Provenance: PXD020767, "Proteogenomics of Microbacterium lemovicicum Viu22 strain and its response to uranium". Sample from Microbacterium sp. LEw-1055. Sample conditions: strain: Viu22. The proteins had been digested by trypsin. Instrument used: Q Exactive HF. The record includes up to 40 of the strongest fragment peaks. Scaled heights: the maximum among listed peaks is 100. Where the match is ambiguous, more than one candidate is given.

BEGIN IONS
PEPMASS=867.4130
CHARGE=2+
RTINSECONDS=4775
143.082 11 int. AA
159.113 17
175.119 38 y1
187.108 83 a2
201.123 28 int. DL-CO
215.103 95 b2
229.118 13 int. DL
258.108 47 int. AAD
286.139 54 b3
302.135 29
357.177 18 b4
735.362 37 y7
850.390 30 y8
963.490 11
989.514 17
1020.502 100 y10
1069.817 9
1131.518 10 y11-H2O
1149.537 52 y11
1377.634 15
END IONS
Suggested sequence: DVAADLEGLDSTTAAER
Match confidence: 0.99
Molecular formula: C70H116N20O31
Theoretical neutral mass: 1732.8115 Da
Precursor mass error: -0.1 ppm
Explained intensity: 86%
Protein: Isoleucine--tRNA ligase (ileS, A0A147FBJ0)
Location: 765-781
Precursor neutral mass: 1732.811 Da